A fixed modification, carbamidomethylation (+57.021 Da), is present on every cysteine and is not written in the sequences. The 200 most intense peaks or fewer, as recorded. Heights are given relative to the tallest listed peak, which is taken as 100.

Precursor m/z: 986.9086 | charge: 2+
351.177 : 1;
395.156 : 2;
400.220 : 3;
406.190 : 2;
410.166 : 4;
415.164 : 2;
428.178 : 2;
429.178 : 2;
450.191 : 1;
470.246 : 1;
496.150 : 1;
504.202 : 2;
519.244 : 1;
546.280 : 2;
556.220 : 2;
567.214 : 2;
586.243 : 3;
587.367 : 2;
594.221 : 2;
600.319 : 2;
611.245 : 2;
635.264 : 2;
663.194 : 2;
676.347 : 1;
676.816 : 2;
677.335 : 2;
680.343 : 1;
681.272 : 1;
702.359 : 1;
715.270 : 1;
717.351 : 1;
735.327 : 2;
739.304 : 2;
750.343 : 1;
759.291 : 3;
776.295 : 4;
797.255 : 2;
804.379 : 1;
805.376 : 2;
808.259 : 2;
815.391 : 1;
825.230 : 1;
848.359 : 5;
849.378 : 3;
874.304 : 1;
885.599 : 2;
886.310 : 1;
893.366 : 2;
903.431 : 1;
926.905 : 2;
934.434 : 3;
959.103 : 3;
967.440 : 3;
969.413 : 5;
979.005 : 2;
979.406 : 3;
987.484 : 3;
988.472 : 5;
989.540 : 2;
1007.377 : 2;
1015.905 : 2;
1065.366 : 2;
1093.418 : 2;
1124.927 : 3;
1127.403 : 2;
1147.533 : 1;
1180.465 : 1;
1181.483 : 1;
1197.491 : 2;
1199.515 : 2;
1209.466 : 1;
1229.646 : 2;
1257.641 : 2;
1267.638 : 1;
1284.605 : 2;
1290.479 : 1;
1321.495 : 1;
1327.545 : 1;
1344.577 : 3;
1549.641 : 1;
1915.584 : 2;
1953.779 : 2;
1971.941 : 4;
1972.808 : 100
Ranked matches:
* GPGDTSNFDDYEEEEIR [0.90]
Calculated monoisotopic mass: 1971.7970 Da
Precursor error: +2.9 ppm
Explained intensity: 48%
Measured neutral mass: 1971.803 Da
Marked peaks: y3-NH3 (400.220) | b5-H2O (410.166) | b5 (428.178) | y4 (546.280) | b7-H2O (611.245) | b8-NH3 (759.291) | y6 (804.379) | y7 (967.440) | y9-NH3 (1180.465) | y9 (1197.491) | y10-NH3 (1327.545) | y10 (1344.577) | precursor (1972.808)

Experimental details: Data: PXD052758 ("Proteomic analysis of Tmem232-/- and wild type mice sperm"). organism=Mus musculus. Sample details: material: sperm from caudal epididymis; time: 8 weeks old; multiplexed genotypes: Tmem232 knockout and wild type. Digestion of the proteins employed trypsin. The experiment used timsTOF Pro as its mass spectrometer. Fragment peaks have been charge-reduced to 1+ wherever their charge could be determined.